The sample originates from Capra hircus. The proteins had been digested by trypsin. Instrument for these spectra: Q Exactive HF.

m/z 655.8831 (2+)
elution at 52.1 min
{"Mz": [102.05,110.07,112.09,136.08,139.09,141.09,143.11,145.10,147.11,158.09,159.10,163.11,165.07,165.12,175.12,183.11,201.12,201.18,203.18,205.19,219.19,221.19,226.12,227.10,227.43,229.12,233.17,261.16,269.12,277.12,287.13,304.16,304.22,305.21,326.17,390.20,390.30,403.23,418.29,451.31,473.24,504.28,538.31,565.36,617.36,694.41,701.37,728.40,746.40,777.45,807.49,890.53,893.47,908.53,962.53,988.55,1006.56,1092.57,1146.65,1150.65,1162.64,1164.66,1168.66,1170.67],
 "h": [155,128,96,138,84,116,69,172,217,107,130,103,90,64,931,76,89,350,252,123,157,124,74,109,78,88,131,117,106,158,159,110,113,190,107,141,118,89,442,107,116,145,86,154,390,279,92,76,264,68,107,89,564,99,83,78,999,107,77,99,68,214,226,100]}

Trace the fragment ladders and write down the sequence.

Converting the precursor at m/z 655.8831 (2+) to neutral mass gives 1309.752 Da.

Reading the y ions from the C-terminus, with water plus a proton (19.018) as the start:
y1 175.12: +156.10 = R
y2 304.16: +129.04 = E
y3 403.23: +99.07 = V
y4 504.28: +101.05 = T
y5 617.36: +113.08 = L/I
y6 746.40: +129.04 = E
y7 893.47: +147.07 = F
MH+ minus the last y ion: 417.29 = L/I with the terminal +304.21

Start at 1.007 (a proton) and follow the b series from the N-terminus:
b1 418.29: +417.28 = L/I with the terminal +304.21
b2 565.36: +147.07 = F
b3 694.41: +129.05 = E
b4 807.49: +113.08 = L/I
b5 908.53: +101.04 = T
Gap between the last b ion and the whole peptide (MH+, less water): 384.22 = a gap (residues unknown)

Assigned peptide (itraq8)-LFELTVER, theoretical mass 1309.755 Da. The masses do not tell L from I, so that choice is not read from the ladders.

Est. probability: 0.99
Matched peaks: 102.05 is imm. E; 112.09 is imm. R-NH3; 158.09 is y1-NH3; 175.12 is y1; 287.13 is y2-NH3; 304.16 is y2; 390.20 is FEL internal; 390.30 is a1; 403.23 is y3; 418.29 is b1; 504.28 is y4; 565.36 is b2; 617.36 is y5; 694.41 is b3; 728.40 is y6-H2O; 746.40 is y6; 807.49 is b4; 890.53 is b5-H2O; 893.47 is y7; 908.53 is b5